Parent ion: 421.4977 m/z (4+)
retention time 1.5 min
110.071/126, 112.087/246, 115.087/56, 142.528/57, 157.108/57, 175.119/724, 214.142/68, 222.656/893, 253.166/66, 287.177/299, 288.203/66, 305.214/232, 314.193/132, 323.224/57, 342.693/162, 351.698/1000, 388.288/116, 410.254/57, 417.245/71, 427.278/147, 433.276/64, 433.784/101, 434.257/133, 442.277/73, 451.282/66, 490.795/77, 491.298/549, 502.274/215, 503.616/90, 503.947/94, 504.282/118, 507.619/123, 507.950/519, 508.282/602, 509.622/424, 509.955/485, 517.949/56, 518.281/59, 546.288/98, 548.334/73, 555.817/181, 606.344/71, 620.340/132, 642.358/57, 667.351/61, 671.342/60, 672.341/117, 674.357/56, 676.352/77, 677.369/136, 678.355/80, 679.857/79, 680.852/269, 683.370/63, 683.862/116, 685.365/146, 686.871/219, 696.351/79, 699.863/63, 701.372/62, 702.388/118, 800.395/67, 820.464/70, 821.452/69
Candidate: (+304.21)-EK(+304.21)DEELRR
Match probability: 0.99
Modified residues: a TMTpro tag on the N-terminus and a TMTpro tag on K2
Elemental formula: C59[13C]14H125N17[15N]4O23
Theoretical neutral mass: 1681.9608 Da
Precursor mass error: +0.5 ppm
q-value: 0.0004
Precursor neutral mass: 1681.962 Da
Order taken from the database: L6-R7
Matched peaks: 112.087: immonium R-NH3; 157.108: y1-H2O; 175.119: y1; 214.142: y3-NH3(2+); 222.656: y3(2+); 287.177: y4(2+); 305.214: intact tag; 314.193: y2-NH3; 342.693: y5-H2O(2+); 351.698: y5(2+); 417.245: y7(3+); 427.278: y3-NH3; 433.784: b2(2+); 434.257: b1; 491.298: b3(2+); 548.334: int. K(+304.21)D; 555.817: b4(2+); 620.340: b5(2+); 685.365: y5-NH3; 702.388: y5; 800.395: y6-NH3

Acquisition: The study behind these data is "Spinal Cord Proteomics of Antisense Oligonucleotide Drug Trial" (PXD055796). Origin (species): Homo sapiens. Urea lysis, LysC/trypsin digestion, HLB desalting, TMT labelling with a pooled internal standard per batch, high-pH reversed-phase offline fractionation, nano C18 180-min gradient, data-dependent HCD MS/MS on Orbitrap Astral. The sample: run type: fraction series; material: spinal cord tissue; extract: high-pH reversed-phase peptide fraction; fraction: 57. Protein digestion was performed with trypsin. These are HCD spectra acquired on Orbitrap Astral.